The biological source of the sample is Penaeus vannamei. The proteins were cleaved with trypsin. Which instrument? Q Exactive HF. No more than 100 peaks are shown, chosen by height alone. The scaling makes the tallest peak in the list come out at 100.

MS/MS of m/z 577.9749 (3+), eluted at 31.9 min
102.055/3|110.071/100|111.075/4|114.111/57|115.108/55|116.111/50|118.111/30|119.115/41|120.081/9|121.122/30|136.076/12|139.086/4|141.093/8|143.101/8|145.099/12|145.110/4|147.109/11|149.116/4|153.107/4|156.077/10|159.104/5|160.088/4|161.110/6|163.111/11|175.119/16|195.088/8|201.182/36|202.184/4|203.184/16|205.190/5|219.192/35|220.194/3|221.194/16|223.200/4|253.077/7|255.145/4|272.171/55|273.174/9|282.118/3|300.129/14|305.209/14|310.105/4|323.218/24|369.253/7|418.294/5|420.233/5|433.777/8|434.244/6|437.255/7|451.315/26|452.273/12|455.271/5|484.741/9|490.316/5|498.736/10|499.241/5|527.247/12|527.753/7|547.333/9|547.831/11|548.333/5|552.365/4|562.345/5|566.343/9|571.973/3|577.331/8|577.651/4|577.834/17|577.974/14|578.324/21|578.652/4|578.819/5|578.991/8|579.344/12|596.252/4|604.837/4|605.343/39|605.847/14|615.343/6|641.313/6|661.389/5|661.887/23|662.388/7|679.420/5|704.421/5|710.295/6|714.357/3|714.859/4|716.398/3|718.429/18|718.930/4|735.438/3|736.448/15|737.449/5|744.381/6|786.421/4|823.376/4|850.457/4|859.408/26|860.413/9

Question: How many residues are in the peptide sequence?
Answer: Residues: 9.

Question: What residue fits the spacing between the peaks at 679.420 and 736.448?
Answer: The observed gap, 57.028, agrees with the residue mass of glycine (G), 57.021.

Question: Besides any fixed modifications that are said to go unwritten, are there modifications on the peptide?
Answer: Yes. On the peptide: an iTRAQ 8-plex tag on the N-terminus and an iTRAQ 8-plex tag on K9.

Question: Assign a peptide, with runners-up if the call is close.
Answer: (+304.21)-FYEDHGLDK(+304.21), very strong

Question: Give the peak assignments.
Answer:
451.32 y1
566.34 y2
679.42 y3
736.45 y4
437.26 y5^2
452.27 b1
615.34 b2
744.38 b3
859.41 b4
498.74 b5^2
527.25 b6^2
548.33 y2-18
718.43 y4-18
716.40 a3
571.97 prec-18^3
577.97 prec^3
102.06 E immonium
110.07 H immonium
136.08 Y immonium
305.21 tag ion
114.11 reporter ion
115.11 reporter ion
116.11 reporter ion
118.11 reporter ion
119.12 reporter ion
121.12 reporter ion
111.08 H immonium M+1
499.24 b5^2 M+1
527.75 b6^2 M+1
737.45 y4 M+1
860.41 b4 M+1

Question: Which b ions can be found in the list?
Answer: b1, b2, b3, b4, b5 and b6.

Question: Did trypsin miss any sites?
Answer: None.